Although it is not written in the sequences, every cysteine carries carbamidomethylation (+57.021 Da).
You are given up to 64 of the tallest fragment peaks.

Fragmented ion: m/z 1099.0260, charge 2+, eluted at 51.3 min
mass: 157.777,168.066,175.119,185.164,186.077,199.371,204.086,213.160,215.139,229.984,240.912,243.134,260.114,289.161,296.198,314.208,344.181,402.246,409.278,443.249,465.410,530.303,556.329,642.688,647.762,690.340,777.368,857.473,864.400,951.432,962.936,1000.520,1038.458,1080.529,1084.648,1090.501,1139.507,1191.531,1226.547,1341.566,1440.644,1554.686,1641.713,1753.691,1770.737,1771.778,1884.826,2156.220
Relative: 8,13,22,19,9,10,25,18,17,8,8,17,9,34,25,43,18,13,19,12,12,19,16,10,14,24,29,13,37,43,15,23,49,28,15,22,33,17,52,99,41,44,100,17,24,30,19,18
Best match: VLTLESNVDSTSSSSCQINR
Estimated confidence: 99%
Modifications: only the fixed ones | Formula: C87H149N27O37S | Backbone bonds with an ion: 18 of 19 | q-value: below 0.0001 | Source protein: Striatin (Strn, O55106) | Residues: 650-669 | Species: Mus musculus | Order not shown by the fragments: V1-L2
Peak identities: 175.12 (y1), 289.16 (y2), 402.25 (y3), 530.30 (y4), 690.34 (y5), 777.37 (y6), 864.40 (y7), 951.43 (y8), 1038.46 (y9), 1139.51 (y10), 1226.55 (y11), 1341.57 (y12), 1440.64 (y13), 1554.69 (y14), 1641.71 (y15), 1770.74 (y16), 213.16 (b2), 314.21 (b3), 556.33 (b5), 296.20 (b3-18), 409.28 (b4-18), 185.16 (a2), 1090.50 (precursor-17(2+)), 215.14 (int. LT), 243.13 (int. LE), 344.18 (int. TLE)

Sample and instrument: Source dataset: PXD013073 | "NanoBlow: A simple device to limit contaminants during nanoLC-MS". Sample organism: Mus musculus. Whole mouse brain lysed in SDC, reduced/alkylated, trypsin digested, HLB-SPE cleanup; Easy-nLC 1000 with 7 cm C18-AQ column, 12 or 120 min gradients, Q Exactive positive mode, top-15 DDA HCD. The sample: material: brain tryptic digest; dose: 100 ng peptide injected. Digestion: trypsin. Instrument: Q Exactive (fragmentation by HCD).